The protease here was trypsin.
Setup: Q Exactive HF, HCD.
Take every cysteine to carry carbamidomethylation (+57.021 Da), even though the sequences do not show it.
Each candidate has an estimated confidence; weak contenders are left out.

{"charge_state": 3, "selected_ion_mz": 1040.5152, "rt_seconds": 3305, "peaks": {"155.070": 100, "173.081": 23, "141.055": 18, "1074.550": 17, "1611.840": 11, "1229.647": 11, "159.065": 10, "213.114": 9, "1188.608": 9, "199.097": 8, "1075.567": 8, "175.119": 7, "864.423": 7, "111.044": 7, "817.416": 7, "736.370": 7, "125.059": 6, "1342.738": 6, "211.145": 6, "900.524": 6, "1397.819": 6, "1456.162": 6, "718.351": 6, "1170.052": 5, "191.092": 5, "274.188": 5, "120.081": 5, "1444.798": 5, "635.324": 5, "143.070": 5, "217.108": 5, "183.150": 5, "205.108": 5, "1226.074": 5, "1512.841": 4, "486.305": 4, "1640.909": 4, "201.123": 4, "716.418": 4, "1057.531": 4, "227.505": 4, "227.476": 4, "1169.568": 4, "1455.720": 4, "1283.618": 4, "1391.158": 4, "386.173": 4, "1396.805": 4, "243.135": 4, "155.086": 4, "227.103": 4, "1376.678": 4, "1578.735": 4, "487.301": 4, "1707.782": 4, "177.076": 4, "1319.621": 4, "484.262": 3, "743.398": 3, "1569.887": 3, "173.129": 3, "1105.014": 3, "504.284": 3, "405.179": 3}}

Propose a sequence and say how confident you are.
* AFADALEVIPMALAENSGMNPIQTMTEVR - 99%

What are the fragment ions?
{"120.08": "F immonium", "175.12": "y1", "274.19": "y2", "405.18": "b4", "484.26": "internal PMALA", "504.28": "y4", "635.32": "y5", "718.35": "b7", "736.37": "y6", "817.42": "b8", "864.42": "y7", "1057.53": "y9-NH3", "1074.55": "y9", "1188.61": "y10", "1229.65": "b12", "1319.62": "y11", "1342.74": "b13", "1376.68": "y12"}